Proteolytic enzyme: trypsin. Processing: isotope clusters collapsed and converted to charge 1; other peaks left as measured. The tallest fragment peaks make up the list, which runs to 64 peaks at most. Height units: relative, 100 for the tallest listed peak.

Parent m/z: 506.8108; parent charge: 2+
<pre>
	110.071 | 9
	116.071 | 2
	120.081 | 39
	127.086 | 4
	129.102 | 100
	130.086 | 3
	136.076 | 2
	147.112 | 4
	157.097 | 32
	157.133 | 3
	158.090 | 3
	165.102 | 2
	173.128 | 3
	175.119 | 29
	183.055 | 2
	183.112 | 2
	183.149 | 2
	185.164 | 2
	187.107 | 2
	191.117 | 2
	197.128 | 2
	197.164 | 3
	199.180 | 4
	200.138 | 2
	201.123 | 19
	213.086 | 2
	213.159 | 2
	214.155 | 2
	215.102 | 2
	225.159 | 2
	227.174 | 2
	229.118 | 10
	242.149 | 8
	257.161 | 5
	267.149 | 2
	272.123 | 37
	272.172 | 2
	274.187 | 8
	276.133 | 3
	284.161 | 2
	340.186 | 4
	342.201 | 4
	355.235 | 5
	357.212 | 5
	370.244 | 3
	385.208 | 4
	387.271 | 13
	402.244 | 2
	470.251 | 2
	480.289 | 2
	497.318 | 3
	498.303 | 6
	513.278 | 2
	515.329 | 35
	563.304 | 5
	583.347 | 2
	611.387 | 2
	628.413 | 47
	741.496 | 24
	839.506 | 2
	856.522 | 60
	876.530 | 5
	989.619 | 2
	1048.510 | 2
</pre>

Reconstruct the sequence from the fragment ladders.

Precursor m/z 506.8108, charge 2+, neutral mass 1011.607 Da.

y series, read from the C-terminus, beginning at water plus a proton (19.018):
y1 175.119: +156.101 = R
y2 274.187: +99.068 = V
y3 387.271: +113.084 = L/I
y4 515.329: +128.058 = Q
y5 628.413: +113.084 = L/I
y6 741.496: +113.083 = L/I
y7 856.522: +115.026 = D
Between the last y ion and the whole peptide (MH+): 156.09 = perhaps R, or G + V (order unknown)

b-ion series, N-terminus onward, starting at 1.007 (a proton):
b ion 157.097: +156.090 = perhaps R, or G + V (order unknown)
b ion 272.123: +115.026 = D
b ion 385.208: +113.085 = L/I

Putting the steps together: [156.090 Da]DLLQLVR. This is not a full sequence. L is written for L/I.

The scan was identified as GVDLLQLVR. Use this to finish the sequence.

GV accounts for the 156.090 gap (calc. 156.090).
Peptide mass: 1011.608 Da (calculated).

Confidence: near certain
Identified fragments: 129.102 a2+, 157.097 b2+, 158.090 y1-NH3+, 175.119 y1+, 185.164 int LV-CO, 187.107 int VD-CO, 199.180 int LL-CO, 201.123 int DL-CO, 213.159 int LV, 214.155 int LQ-CO, 215.102 int VD, 227.174 int LL, 229.118 int DL, 242.149 int LQ, 257.161 y2-NH3+, 272.123 b3+, 274.187 y2+, 342.201 int DLL, 355.235 int LLQ, 357.212 a4+, 370.244 y3-NH3+, 385.208 b4+, 387.271 y3+, 497.318 y4-H2O+, 515.329 y4+, 611.387 y5-NH3+, 628.413 y5+, 741.496 y6+, 856.522 y7+